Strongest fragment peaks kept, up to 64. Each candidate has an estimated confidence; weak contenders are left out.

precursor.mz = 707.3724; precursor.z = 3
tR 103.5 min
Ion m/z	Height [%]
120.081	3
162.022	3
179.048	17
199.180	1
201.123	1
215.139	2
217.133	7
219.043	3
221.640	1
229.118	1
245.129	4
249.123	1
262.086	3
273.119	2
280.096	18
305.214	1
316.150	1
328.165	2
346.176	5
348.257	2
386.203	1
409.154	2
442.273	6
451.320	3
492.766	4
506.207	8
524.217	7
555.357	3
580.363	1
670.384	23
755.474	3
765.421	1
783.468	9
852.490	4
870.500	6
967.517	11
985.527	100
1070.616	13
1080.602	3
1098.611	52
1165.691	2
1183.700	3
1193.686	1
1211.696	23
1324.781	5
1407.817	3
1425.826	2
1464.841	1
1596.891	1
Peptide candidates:
  (tmtpro)-HLDLSDLILTGNPFTC(cam)	0.99
Chemical formula: C88[13C]7H151N21[15N]2O29S
Mass error: +0.4 ppm
Bond coverage: 13 of 15
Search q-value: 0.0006
Cleavage: one end was not made by the enzyme
Order not fixed by the main ion series: G11-N12, P13-F14
Peaks accounted for: 120.081 immonium F; 179.048 y1; 201.123 int. LS; 215.139 int. LT; 217.133 int. PF-CO; 221.640 b1(2+); 229.118 int. LD; 245.129 int. PF; 249.123 int. FT; 262.086 y2-H2O; 273.119 int. TGN; 280.096 y2; 305.214 cleaved tag; 316.150 int. DLS; 328.165 int. PFT-H2O; 346.176 int. PFT; 386.203 int. LTGN; 409.154 y3-H2O; 442.273 b1; 506.207 y4-H2O; 524.217 y4; 555.357 b2; 670.384 b3; 755.474 a4; 783.468 b4; 852.490 b5-H2O; 870.500 b5; 967.517 b6-H2O; 985.527 b6; 1070.616 a7; 1080.602 b7-H2O; 1098.611 b7; 1183.700 a8; 1193.686 b8-H2O; 1211.696 b8; 1324.781 b9; 1407.817 b10-H2O; 1425.826 b10; 1464.841 b11-H2O; 1596.891 b12

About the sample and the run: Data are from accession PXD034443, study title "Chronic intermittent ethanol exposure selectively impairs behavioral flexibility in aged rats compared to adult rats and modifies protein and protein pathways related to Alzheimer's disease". The sample is from Rattus norvegicus. Conditions of this sample: material: hippocampus; time: aged (70 weeks old at start); tmt mix: ethanol gavage and water gavage rats; fraction: 11. Digestion protease: trypsin. The instrument in this experiment was Q Exactive HF.